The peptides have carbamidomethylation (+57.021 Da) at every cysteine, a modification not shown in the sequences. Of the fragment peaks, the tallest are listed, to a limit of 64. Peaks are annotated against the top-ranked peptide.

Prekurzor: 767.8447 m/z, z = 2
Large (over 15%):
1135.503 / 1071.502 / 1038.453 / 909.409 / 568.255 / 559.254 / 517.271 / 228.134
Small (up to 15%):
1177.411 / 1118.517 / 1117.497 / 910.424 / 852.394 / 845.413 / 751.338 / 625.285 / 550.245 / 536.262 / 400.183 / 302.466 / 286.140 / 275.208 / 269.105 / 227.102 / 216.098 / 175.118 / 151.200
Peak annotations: 175.12 is y1, 227.10 is internal-PE, 228.13 is internal-IN, 286.14 is b3, 400.18 is b4, 517.27 is y5, 559.25 is y11-H2O²⁺, 568.26 is y11²⁺, 625.29 is y12²⁺, 751.34 is y7, 845.41 is y9-CH4SO, 852.39 is y8, 909.41 is y9, 1038.45 is y10, 1071.50 is y11-CH4SO, 1117.50 is y11-H2O, 1135.50 is y11
Candidates: {"GDINPEGTSM[+15.9949]PGSTR": "high"}
Modified residues: oxidation on M10; Chemical formula: C60H99N19O26S; Calculated monoisotopic mass: 1533.6729 Da; Intensity explained: 86%; Bond coverage: 8 of 14; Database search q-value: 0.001; From protein: Uncharacterized protein (RvY_01158-1, A0A1D1UQ27); Position in protein: 30-44; Organism: Ramazzottius varieornatus; Measured neutral mass: 1533.675 Da; Order not shown by the fragments: G1-I3, S9-M10, P11-T14

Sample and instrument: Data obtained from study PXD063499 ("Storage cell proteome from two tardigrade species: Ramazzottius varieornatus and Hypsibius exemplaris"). The study covers Ramazzottius varieornatus and Hypsibius exemplaris. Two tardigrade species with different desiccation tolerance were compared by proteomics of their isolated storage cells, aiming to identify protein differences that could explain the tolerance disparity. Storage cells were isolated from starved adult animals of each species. Sample details: material: storage cells; treatment: starved 48 h. Protein digestion was performed with trypsin. Instrument = Orbitrap Exploris 480; fragmentation = HCD.